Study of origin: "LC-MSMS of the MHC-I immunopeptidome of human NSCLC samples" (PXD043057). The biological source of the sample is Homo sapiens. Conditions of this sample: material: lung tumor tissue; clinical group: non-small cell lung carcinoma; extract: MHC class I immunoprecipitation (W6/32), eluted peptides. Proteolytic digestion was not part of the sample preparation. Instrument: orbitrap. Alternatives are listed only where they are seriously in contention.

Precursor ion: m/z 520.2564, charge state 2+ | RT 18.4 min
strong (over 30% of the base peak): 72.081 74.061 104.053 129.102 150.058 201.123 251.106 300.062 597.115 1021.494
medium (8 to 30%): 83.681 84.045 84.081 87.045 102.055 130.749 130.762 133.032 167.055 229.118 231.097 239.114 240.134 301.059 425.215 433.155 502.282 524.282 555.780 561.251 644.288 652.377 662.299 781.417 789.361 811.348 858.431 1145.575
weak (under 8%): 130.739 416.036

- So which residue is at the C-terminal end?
  Tyrosine, symbol Y.

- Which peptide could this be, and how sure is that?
  EEEKVSRY (near certain, 99%)

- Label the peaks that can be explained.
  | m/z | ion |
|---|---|
| 72.081 | imm V |
| 84.045 | imm E-H2O |
| 84.081 | imm K-NH3 |
| 102.055 | a1 |
| 231.097 | a2 |
| 425.215 | y3 |
| 524.282 | y4 |
| 652.377 | y5 |
| 781.417 | y6 |
| 858.431 | b7 |

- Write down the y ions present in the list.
  y3, y4, y5 and y6.

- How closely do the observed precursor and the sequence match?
  The m/z should be 520.2564 in theory, so the error is +0.1 ppm.

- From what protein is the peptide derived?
  Arf-GAP with Rho-GAP domain, ANK repeat and PH domain-containing protein 1 (ARAP1, Q96P48), residues 1060 to 1067.

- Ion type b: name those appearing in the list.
  b7.